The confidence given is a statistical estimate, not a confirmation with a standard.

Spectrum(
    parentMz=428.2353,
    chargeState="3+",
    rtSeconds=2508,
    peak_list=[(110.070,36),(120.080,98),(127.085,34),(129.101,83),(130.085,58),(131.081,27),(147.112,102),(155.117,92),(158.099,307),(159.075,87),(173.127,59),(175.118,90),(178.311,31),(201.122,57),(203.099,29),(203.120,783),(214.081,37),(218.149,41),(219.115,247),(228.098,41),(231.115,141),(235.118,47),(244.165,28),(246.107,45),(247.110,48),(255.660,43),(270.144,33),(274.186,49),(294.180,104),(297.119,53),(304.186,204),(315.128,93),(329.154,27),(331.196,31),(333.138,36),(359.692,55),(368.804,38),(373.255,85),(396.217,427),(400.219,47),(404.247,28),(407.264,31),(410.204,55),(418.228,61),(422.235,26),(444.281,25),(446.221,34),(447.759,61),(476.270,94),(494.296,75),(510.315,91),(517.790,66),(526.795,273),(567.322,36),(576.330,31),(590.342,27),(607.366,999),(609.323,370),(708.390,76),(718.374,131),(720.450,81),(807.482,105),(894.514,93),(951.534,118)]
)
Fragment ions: 175.12 = y1 +R, 274.19 = y2 +V, 373.26 = y3 +V, 510.32 = y4 +H, 255.66 = y4^2+, 607.37 = y5 +P, 304.19 = y5^2+, 720.45 = y6 +L, 807.48 = y7 +S, 404.25 = y7^2+, 894.51 = y8 +S, 447.76 = y8^2+, 951.53 = y9 +G, 476.27 = y9^2+, 526.80 = y10^2+ +T, 576.33 = y11^2+ +V, 231.12 = b2 +MV, 590.34 = y5-NH3, 517.79 = y10-H2O^2+, 567.32 = y11-H2O^2+, 203.12 = a2, 422.24 = precursor-H2O^3+, 131.08 = internal-TG-CO, 159.08 = internal-TG, 173.13 = internal-VT-CO, 201.12 = internal-VT, 228.10 = internal-TGS-H2O, 235.12 = internal-PH, 246.11 = internal-TGS, 333.14 = internal-TGSS, 110.07 = immonium H
Call: MVTGSSLPHVVR
Probability: 99%
Mass error: -1.8 ppm; Cleavages seen: 11 of 11; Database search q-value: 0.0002; Measured neutral mass: 1281.684 Da

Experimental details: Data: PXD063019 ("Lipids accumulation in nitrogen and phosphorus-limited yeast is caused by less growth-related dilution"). The study covers Yarrowia lipolytica and Rhodotorula toruloides. Recorded for this sample: strain: IFO0880; material: cells; method: label-free data-dependent acquisition, Orbitrap Fusion Lumos. Digestion of the proteins employed trypsin. Method used for fragmentation: HCD.